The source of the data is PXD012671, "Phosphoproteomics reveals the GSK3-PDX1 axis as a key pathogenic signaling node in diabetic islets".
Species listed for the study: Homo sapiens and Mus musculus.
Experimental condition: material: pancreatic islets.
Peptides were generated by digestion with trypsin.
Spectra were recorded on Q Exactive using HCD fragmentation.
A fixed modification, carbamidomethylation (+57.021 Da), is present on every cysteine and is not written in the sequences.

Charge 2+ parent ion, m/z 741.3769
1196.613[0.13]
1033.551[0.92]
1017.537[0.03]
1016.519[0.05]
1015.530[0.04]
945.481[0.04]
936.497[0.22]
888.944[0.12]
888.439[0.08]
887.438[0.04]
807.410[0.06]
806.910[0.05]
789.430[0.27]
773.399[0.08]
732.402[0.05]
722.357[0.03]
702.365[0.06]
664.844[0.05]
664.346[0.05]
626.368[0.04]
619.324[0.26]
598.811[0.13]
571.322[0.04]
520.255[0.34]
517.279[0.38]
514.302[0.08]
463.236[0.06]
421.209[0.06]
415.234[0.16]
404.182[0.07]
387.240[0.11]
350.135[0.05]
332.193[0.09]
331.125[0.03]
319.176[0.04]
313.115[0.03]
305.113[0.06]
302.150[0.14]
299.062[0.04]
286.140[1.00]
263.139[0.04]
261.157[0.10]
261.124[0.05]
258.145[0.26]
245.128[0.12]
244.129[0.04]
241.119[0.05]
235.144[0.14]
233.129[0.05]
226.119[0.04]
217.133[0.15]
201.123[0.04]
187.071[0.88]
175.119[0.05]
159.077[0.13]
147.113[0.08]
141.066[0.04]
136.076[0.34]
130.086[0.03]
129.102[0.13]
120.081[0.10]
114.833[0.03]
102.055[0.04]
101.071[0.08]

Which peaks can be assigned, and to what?
ion	m/z
immonium E	102.055
immonium F	120.081
y1-H2O	129.102
y1-NH3	130.086
immonium Y	136.076
y1	147.113
a2	159.077
b2	187.071
int(PF-CO)	217.133
int(YP-CO)	233.129
int(VY-CO)	235.144
y2-NH3	244.129
int(PF)	245.128
a3	258.145
int(YP)	261.124
y2	261.157
int(VY)	263.139
b3	286.140
int(PFG)	302.150
y3	332.193
int(PFGI)	415.234
y4	463.236
int(PFGIV)	514.302
y10²⁺	517.279
y5	520.255
int(PFGIVG)	571.322
y11²⁺	598.811
y6	619.324
y7	732.402
y8	789.430
y9	936.497
y10-NH3	1016.519
y10	1033.551
y11	1196.613

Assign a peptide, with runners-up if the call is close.
#1 GEVYPFGIVGMANK, 0.99

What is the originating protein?
Cold shock domain-containing protein E1 (CSDE1, O75534, Homo sapiens), residues 629 to 642 (shared; other genes: 1).